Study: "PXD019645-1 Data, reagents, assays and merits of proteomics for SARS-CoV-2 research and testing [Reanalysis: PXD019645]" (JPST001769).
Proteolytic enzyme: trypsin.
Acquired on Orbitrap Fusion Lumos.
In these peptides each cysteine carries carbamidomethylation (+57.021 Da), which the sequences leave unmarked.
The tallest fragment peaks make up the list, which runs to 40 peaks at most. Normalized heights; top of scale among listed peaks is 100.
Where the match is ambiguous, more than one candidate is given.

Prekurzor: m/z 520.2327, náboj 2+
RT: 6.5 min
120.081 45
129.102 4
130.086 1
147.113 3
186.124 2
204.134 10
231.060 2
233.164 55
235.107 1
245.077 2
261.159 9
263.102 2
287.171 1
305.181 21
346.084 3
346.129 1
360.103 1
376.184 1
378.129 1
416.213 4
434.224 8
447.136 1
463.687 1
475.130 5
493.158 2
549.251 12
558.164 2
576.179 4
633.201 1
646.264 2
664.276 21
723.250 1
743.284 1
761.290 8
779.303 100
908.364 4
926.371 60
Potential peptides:
1. LFDDDETGK	99%
Backbone bonds with an ion: 8 of 8
Neutral mass: 1038.451 Da
Order not fixed by the main ion series: none
Peak assignments: 147.11 = y1 | 204.13 = y2 | 305.18 = y3 | 434.22 = y4 | 549.25 = y5 | 664.28 = y6 | 779.30 = y7 | 926.37 = y8 | 463.69 = y8(2+) | 261.16 = b2 | 376.18 = b3 | 129.10 = y1-H2O | 130.09 = y1-NH3 | 186.12 = y2-H2O | 287.17 = y3-H2O | 416.21 = y4-H2O | 646.26 = y6-H2O | 761.29 = y7-H2O | 908.36 = y8-H2O | 233.16 = a2 | 231.06 = int DD | 235.11 = int FD-CO | 245.08 = int DE | 263.10 = int FD | 360.10 = int DDE | 378.13 = int FDD | 475.13 = int DDDE | 493.16 = int FDDD | 120.08 = imm. F